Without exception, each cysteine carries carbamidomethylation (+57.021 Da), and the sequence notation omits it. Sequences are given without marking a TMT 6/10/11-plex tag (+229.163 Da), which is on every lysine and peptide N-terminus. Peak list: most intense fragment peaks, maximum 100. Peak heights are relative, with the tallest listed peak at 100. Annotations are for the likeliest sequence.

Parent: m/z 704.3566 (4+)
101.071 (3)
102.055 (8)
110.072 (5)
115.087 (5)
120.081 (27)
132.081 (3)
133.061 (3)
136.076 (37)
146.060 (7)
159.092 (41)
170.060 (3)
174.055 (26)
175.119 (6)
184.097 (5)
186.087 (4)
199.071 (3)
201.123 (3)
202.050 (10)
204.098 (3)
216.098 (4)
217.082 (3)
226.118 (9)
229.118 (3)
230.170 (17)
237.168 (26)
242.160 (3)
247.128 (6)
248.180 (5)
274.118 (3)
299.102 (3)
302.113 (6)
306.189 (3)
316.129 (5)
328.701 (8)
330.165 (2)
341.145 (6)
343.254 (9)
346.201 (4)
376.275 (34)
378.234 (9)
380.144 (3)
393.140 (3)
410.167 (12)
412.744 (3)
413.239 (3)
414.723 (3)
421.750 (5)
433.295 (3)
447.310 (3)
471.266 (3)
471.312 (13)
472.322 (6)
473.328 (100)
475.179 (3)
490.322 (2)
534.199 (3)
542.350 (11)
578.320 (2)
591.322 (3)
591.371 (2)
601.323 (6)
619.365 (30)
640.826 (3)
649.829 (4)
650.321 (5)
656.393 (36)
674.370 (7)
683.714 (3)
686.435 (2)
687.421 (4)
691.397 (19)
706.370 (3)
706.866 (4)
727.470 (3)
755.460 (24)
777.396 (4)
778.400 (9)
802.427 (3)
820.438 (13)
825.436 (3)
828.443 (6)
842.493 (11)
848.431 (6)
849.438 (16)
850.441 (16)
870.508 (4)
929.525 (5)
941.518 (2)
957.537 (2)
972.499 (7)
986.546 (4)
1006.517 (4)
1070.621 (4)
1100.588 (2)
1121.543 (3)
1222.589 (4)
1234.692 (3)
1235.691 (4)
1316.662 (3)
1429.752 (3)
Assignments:
376.275: y1
473.328: y2
237.168: y2^2+
691.397: y3
346.201: y3^2+
820.438: y4
1006.517: y5
1121.543: y6
1222.589: y7
343.254: b1
471.312: b2
542.350: b3
656.393: b4
755.460: b5
842.493: b6
929.525: b7
986.546: b8
1100.588: b9
1316.662: b11
1429.752: b12
674.370: y3-NH3
802.427: y4-H2O
727.470: a5
186.087: internal AN
199.071: internal TD-H2O
201.123: internal DL-CO
216.098: internal NT
217.082: internal TD
229.118: internal DL
274.118: internal DW-CO
302.113: internal DW
316.129: internal WE
330.165: internal TDL
380.144: internal YTD
534.199: internal WEW[Dioxidation]
101.071: imm. Q
102.055: imm. E
136.076: imm. Y
159.092: imm. W
230.170: whole tag
Candidate sequences: {"LQANVSSGNTDLYTDWEW[Dioxidation]PK": "fairly confident"}
Modified residues: dioxidation on W18; Chemical formula: C120[13C]8H190N28[15N]2O41; Calculated monoisotopic mass: 2813.3914 Da; Precursor mass error: +2.1 ppm; Bond coverage: 18 of 19; Protein's organism: Oceanidesulfovibrio marinus; Measured neutral mass: 2813.397 Da; Order taken from the database: T10-D11

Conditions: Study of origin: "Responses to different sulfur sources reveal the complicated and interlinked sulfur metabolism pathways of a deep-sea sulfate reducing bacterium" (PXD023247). Sampled organism(s): Oceanidesulfovibrio marinus. Sample details: run type: fraction series; strain: CS1; material: cells. Proteolysis: trypsin. Instrument: Q Exactive Plus, HCD.